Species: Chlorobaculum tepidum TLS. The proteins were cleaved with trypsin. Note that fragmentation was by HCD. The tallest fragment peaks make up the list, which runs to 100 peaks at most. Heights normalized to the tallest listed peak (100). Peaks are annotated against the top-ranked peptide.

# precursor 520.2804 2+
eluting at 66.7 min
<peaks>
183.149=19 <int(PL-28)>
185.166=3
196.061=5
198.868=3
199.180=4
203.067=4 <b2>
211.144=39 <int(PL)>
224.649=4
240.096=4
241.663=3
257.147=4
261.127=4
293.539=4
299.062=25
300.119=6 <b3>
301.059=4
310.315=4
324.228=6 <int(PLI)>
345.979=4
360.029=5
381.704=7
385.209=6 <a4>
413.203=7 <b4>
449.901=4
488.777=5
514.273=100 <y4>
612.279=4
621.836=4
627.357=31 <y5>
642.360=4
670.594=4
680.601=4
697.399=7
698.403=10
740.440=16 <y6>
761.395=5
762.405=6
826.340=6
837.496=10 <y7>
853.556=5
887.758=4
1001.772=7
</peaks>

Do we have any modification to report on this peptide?
No, nothing to report.

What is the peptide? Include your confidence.
SDPLIPQNR, almost certain, 99%

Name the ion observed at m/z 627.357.
The ion observed at m/z 627.357 is y5. It represents the last 5 residues (IPQNR), charge 1+.

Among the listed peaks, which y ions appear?
y4, y5, y6 and y7.

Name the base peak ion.
mz=514.273; ion=y4; description=the last 4 residues (PQNR), charge 1+